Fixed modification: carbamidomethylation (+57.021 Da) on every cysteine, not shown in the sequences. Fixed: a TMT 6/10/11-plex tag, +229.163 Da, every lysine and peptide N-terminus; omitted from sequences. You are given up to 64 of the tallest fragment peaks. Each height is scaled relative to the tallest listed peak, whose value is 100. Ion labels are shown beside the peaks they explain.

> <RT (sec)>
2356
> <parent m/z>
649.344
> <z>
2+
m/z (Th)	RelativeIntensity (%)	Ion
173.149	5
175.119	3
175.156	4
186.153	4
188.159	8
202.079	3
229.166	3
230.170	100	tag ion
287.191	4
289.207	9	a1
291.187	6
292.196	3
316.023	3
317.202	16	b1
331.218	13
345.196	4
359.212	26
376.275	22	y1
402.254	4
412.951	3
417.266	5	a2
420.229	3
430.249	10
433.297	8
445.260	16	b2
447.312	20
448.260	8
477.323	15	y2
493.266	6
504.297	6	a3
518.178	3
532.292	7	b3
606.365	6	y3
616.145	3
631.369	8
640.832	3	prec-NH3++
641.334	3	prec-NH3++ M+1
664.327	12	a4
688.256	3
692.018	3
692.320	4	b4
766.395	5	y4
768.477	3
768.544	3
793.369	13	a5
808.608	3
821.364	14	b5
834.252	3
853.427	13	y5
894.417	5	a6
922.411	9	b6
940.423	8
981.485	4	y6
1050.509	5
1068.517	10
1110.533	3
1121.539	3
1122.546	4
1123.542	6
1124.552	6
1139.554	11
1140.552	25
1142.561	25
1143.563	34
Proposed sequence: SQSCETK [almost certain, 99%]
Chemical formula: C47[13C]8H94N12[15N]2O19S; Calculated monoisotopic mass: 1296.6749 Da; Share of listed intensity explained: 47%; Backbone bonds with an ion: 6 of 6; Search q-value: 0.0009; Protein match: Pro-interleukin-16 (IL16, Q14005); Location: 972-978; Species: Homo sapiens

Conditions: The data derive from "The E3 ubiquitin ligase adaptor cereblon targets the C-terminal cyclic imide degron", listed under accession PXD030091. The study covers Homo sapiens and Bos taurus. Experimental condition: strain: MM.1S; material: cells. Protease: trypsin. Instrument: Orbitrap Fusion Lumos (fragmentation by HCD).